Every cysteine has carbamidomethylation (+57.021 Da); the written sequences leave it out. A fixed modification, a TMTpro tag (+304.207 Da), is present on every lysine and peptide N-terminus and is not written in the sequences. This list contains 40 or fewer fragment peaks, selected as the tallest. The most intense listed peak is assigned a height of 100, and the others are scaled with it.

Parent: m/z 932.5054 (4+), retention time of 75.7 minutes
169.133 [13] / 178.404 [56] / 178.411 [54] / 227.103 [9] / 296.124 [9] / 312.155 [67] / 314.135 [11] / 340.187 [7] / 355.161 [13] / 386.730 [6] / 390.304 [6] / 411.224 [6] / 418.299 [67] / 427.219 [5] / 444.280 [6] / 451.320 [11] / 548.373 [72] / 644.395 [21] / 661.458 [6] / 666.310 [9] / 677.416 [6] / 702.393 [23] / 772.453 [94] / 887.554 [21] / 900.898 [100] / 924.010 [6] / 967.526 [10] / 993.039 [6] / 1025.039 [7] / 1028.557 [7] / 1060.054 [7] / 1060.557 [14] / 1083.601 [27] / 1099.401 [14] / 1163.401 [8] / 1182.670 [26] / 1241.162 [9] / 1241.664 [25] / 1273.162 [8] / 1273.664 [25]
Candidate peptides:
1) LPEQPVDVPSEIADSSM(ox)TRPQELPELPK: 0.90
Mods: oxidation on M17
Molecular formula: C151[13C]14H270N36[15N]4O54S
Calculated mass: 3725.9683 Da
Precursor mass error: +6.5 ppm
Precursor neutral mass: 3725.992 Da
Interpreted peaks: [(451.32, "y1 +K"), (548.37, "y2 +P"), (661.46, "y3 +L"), (887.55, "y5 +PE"), (444.28, "y5++"), (1060.05, "y16++"), (1273.16, "y20++"), (418.30, "b1 +L"), (644.40, "b3 +PE"), (772.45, "b4 +Q"), (1083.60, "b7 +PVD"), (1182.67, "b8 +V"), (1241.16, "y20-CH4SO++"), (390.30, "a1"), (227.10, "int. PE"), (296.12, "int. PSE-H2O"), (312.16, "int. PVD"), (314.14, "int. PSE"), (340.19, "int. ELP"), (355.16, "int. PEQ"), (411.22, "int. PVDV"), (427.22, "int. PSEI"), (666.31, "int. PEQPVD"), (1060.56, "y16++ isotope"), (1241.66, "y20-CH4SO++ isotope")]

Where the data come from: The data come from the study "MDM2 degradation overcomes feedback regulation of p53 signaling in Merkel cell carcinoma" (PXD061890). The origin of the sample is Homo sapiens. Protein digestion was performed with trypsin. The measurements used Orbitrap Fusion Lumos as the mass spectrometer and HCD for fragmentation.